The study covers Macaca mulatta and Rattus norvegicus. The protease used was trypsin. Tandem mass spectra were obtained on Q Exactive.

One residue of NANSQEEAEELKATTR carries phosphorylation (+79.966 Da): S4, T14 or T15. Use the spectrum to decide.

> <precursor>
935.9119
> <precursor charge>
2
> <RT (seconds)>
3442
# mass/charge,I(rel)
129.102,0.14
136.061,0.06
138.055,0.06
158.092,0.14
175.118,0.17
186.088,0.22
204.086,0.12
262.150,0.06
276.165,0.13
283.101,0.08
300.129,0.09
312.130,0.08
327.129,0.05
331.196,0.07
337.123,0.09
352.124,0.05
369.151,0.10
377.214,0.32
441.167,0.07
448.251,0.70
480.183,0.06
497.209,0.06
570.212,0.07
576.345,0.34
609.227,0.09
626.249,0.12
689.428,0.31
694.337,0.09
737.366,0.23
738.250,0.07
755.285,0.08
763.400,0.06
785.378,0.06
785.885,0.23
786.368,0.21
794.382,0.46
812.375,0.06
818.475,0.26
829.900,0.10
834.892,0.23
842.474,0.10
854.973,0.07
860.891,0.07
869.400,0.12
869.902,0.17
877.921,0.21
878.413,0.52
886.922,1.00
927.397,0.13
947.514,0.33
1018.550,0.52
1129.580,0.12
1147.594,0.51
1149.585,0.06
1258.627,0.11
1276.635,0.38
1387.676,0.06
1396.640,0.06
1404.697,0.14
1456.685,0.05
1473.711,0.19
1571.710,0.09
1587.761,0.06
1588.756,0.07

On the basis of y4 at 448.251, y9 at 1018.550 and y10 at 1147.594, the site that fits is S4, not T14. A fit to y4 at 448.251, y9 at 1018.550 and y10 at 1147.594 is obtained with S4 and not with T15. The peptide is NANS(+79.97)QEEAEELKATTR, with the modification on S4.

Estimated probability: 0.99
Annotated peaks:
mz,ion
886.92,p-H3PO4^2+
448.25,y4
1018.55,y9
1147.59,y10
794.38,y14-H3PO4^2+
1276.64,y11
576.35,y5
947.51,y8
377.21,y3
689.43,y6
818.48,y7
737.37,y13-H3PO4^2+
186.09,b2
1473.71,y13-H3PO4
175.12,y1
158.09,a2
1404.70,y12
927.40,p-NH3^2+
276.17,y2
1129.58,y10-H2O
626.25,b6-H3PO4
1258.63,y11-H2O
369.15,b4-H3PO4
829.90,y15-H3PO4^2+
300.13,b3
694.34,y12-NH3^2+
283.10,b3-NH3
1588.76,y14-H3PO4 M+1
497.21,b5-H3PO4
1387.68,y12-NH3
1396.64,b13-H3PO4
1587.76,y14-H3PO4